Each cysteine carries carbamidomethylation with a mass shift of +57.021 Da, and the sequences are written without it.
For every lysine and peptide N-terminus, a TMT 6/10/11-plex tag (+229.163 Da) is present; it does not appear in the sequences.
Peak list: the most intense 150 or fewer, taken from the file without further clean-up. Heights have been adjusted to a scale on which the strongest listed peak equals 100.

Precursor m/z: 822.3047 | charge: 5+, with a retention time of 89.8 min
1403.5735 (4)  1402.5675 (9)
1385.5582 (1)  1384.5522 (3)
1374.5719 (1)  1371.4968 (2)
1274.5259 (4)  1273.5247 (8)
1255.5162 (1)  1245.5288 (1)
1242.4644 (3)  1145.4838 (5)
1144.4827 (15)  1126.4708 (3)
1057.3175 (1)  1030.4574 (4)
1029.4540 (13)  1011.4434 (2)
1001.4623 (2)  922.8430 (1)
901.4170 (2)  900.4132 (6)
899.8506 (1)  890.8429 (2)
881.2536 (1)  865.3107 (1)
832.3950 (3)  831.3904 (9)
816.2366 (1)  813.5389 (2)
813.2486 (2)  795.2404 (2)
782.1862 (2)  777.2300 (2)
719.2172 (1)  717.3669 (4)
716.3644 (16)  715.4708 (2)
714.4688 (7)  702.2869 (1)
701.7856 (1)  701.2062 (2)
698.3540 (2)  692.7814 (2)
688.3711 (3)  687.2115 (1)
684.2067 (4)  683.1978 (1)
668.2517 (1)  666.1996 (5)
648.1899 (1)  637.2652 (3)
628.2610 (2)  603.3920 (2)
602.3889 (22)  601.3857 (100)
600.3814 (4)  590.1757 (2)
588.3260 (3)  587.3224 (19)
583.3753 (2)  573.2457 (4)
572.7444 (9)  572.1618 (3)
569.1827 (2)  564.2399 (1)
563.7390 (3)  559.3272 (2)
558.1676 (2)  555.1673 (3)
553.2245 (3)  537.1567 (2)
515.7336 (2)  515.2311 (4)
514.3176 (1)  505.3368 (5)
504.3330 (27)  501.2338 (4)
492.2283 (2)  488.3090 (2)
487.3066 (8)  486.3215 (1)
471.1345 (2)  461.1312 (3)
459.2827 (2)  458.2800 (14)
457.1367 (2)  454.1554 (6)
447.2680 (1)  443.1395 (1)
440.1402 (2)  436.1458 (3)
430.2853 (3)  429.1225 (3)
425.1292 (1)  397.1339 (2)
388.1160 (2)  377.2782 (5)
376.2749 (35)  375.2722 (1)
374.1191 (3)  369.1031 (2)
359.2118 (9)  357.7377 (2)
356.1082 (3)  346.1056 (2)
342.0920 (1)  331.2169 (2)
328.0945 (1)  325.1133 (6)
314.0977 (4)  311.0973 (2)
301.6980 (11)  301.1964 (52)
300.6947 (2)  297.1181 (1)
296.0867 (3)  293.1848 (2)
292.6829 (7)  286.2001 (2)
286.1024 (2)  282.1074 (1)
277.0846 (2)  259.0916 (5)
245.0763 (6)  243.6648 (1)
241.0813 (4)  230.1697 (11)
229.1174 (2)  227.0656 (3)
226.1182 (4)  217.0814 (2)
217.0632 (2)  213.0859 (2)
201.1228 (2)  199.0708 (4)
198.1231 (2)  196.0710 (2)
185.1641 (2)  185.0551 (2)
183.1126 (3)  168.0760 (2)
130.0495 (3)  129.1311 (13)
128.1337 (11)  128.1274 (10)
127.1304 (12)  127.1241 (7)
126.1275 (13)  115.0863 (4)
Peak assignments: reporter ion (126.1275), reporter ion (127.1241), reporter ion (127.1304), reporter ion (128.1274), reporter ion (128.1337), reporter ion (129.1311), PQ-CO internal (198.1231), VE-CO internal (201.1228), ED-CO internal (217.0814), PQ internal (226.1182), ED-H2O internal (227.0656), VE internal (229.1174), intact tag (230.1697), EE-H2O internal (241.0813), ED internal (245.0763), EE internal (259.0916), EM[+15.9949] internal (277.0846), y3-NH3(2+) (292.6829), y3-NH3(2+) M+1 (293.1848), y3(2+) (301.1964), y3(2+) M+1 (301.6980), a1 (331.2169), EED-H2O internal (356.1082), y4(2+) (357.7377), b1 (359.2118), EED internal (374.1191), y1 (376.2749), y1 M+1 (377.2782), a2 (430.2853), b2 (458.2800), b2 M+1 (459.2827), y2-H2O (486.3215), y2-NH3 (487.3066), y2-NH3 M+1 (488.3090), y2 (504.3330), y2 M+1 (505.3368), a3 (559.3272), y3-H2O (583.3753), b3 (587.3224), b3 M+1 (588.3260), y3 (601.3857), y3 M+1 (602.3889), y3 M+2 (603.3920), a4 (688.3711), b4-H2O (698.3540), y4 (714.4688), y4 M+1 (715.4708), b4 (716.3644), b4 M+1 (717.3669), y5 (813.5389), b5 (831.3904), b5 M+1 (832.3950), b6-H3PO4 (900.4132), b6-H3PO4 M+1 (901.4170), b7-H3PO4 (1029.4540), b7-H3PO4 M+1 (1030.4574), b8-H3PO4 (1144.4827), b8-H3PO4 M+1 (1145.4838), b8 (1242.4644), b9-H3PO4 (1273.5247), b9-H3PO4 M+1 (1274.5259), b9 (1371.4968), b10-H3PO4 (1402.5675), b10-H3PO4 M+1 (1403.5735)
Candidates, best first:
1. EVEEDS[+79.9663]EDEEM[+15.9949]S[+79.9663]EDEEDDS[+79.9663]S[+79.9663]GEEVVIPQK, 0.99
Elemental formula: C147[13C]8H245N33[15N]2O84P4S
Backbone bonds with an ion: 12 of 28
Taxon: Homo sapiens
Neutral mass: 4106.487 Da

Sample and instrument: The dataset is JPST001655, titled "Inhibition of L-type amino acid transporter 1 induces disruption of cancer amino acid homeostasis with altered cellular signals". The sample is from Homo sapiens. Phosphoproteomics of three human biliary tract cancer cell lines treated briefly with the LAT1 inhibitor JPH203 versus untreated controls. Cells were treated for 15 or 30 minutes to find immediate phosphorylation signaling changes. Sample conditions: material: biliary tract cancer cells; strain: KKU-100; time: 15 min; extract: Fe(III)-IMAC phosphopeptide enrichment. Enzymatic digestion was performed using trypsin. The spectra were recorded on Q Exactive.